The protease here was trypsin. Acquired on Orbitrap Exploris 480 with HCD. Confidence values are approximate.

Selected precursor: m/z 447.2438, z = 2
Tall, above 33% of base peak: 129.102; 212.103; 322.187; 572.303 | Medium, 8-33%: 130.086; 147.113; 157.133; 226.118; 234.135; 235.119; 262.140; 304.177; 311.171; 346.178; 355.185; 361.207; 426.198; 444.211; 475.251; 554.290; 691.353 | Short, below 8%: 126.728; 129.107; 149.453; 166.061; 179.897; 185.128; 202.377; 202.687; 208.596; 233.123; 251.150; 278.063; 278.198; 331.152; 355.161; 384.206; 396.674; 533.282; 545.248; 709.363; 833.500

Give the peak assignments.
m/z 129.102: y(1)-H2O
m/z 130.086: y(1)-NH3
m/z 147.113: y(1)
m/z 157.133: a(2)
m/z 185.128: b(2)
m/z 212.103: PN internal
m/z 235.119: HP internal
m/z 251.150: LH internal
m/z 262.140: y(2)
m/z 304.177: b(3)-H2O
m/z 311.171: PNV internal
m/z 322.187: b(3)
m/z 346.178: y(6)-H2O^2
m/z 355.185: y(6)^2
m/z 361.207: y(3)
m/z 426.198: PNVD internal
m/z 475.251: y(4)
m/z 533.282: b(5)
m/z 554.290: y(5)-H2O
m/z 572.303: y(5)
m/z 691.353: y(6)-H2O
m/z 709.363: y(6)

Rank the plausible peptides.
ALHPNVDK [near certain]

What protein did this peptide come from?
Uncharacterized protein (AXG93_2550s1410, A0A176VNA5), residues 522 to 529 (other genes whose proteins hold it: 1).

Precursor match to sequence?
Since the calculated m/z is 447.2456, the error works out to -4.0 ppm.

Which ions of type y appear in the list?
y1, y2, y3, y4, y5 and y6.

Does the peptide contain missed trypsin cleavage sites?
None.